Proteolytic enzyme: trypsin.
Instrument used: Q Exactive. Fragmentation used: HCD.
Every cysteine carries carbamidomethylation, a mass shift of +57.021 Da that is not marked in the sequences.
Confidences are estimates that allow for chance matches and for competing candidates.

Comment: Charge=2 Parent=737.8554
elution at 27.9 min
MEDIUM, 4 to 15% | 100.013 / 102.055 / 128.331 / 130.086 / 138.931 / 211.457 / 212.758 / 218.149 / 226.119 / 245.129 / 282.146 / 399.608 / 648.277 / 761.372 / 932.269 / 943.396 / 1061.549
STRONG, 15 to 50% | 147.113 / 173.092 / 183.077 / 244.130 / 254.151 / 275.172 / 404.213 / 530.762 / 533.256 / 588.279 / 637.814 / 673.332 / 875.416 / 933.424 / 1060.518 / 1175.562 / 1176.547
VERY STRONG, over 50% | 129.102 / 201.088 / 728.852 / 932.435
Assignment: EAVDKGNLDEEGAK
Assignment confidence: 0.99
Also possible: none
Modifications: none; Elemental formula: C60H99N17O26; Precursor mass error: +1.0 ppm; Backbone bonds with an ion: 13 of 13; Observed mass: 1473.696 Da
Annotation:
ion	m/z
a1	102.055
y1-H2O	129.102
y1-NH3	130.086
y1	147.113
a2	173.092
b2-H2O	183.077
b2	201.088
y2	218.149
int(DK)	244.130
y3	275.172
b3-H2O	282.146
y4	404.213
y10 2+	530.762
y5	533.256
y11 2+	588.279
y12 2+	637.814
y6	648.277
y13 2+	673.332
p-H2O 2+	728.852
y7	761.372
y8	875.416
y9	932.435
y10	1060.518
y11	1175.562